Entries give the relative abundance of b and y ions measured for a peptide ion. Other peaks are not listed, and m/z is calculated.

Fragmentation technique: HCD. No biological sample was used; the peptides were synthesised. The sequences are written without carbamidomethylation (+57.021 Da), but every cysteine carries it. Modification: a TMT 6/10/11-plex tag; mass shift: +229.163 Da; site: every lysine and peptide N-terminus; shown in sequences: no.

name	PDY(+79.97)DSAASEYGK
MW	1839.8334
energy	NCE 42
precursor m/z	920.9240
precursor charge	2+
327.223[3] (b(1))
376.276[35] (y(1))
433.297[51] (y(2))
442.250[100] (b(2))
596.361[39] (y(3))
685.280[8] (b(3))
725.403[12] (y(4))
800.307[38] (b(4))
812.435[21] (y(5))
883.472[15] (y(6))
887.339[11] (b(5))
954.509[7] (y(7))
958.376[11] (b(6))
1029.413[9] (b(7))
1041.541[16] (y(8))
1116.445[3] (b(8))
1156.568[4] (y(9))
1245.487[3] (b(9))
1399.598[2] (y(10))
1465.572[1] (b(11))

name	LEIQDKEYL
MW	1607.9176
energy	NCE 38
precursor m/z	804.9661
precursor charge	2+
295.165[2] (y(2))
343.254[62] (b(1))
472.297[100] (b(2))
585.381[31] (b(3))
593.366[18] (b(6)++)
657.887[50] (b(7)++)
713.440[21] (b(4))
739.419[24] (b(8)++)
781.466[60] (y(4))
828.466[61] (b(5))
896.493[13] (y(5))
1024.551[17] (y(6))
1137.635[14] (y(7))
1266.678[17] (y(8))

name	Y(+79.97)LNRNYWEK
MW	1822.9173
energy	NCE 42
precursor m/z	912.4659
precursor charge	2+
376.276[100] (y(1))
473.200[68] (b(1))
505.318[38] (y(2))
586.284[21] (b(2))
691.398[31] (y(3))
700.327[34] (b(3))
854.461[24] (y(4))
856.428[17] (b(4))
968.504[15] (y(5))
970.471[11] (b(5))
1351.732[7] (y(8))

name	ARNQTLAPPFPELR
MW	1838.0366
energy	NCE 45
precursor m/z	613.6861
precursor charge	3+
175.119[91] (y(1))
229.158[16] (b(2)++)
257.653[4] (y(4)++)
286.179[20] (b(3)++)
288.203[100] (y(2))
301.207[12] (b(1))
331.187[1] (y(5)++)
350.209[14] (b(4)++)
379.713[3] (y(6)++)
400.732[49] (b(5)++)
417.246[6] (y(3))
428.240[5] (y(7)++)
457.274[44] (b(6)++)
492.793[80] (b(7)++)
514.298[57] (y(4))
541.319[25] (b(8)++)
571.351[18] (b(3))
589.846[5] (b(9)++)
661.367[20] (y(5))
663.380[5] (b(10)++)
758.420[72] (y(6))
800.458[21] (b(5))
855.472[47] (y(7))
913.542[17] (b(6))
926.509[14] (y(8))
984.579[19] (b(7))
1039.594[6] (y(9))
1140.641[6] (y(10))
1268.700[1] (y(11))
1382.743[1] (y(12))

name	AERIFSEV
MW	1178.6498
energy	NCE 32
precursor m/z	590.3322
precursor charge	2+
118.086[9] (y(1))
247.129[7] (y(2))
301.207[8] (b(1))
334.161[9] (y(3))
350.221[10] (b(4)++)
423.755[15] (b(5)++)
430.250[12] (b(2))
467.271[20] (b(6)++)
481.229[4] (y(4))
531.793[100] (b(7)++)
586.351[6] (b(3))
699.435[3] (b(4))
750.414[11] (y(6))
846.503[4] (b(5))
879.457[6] (y(7))
1062.578[4] (b(7))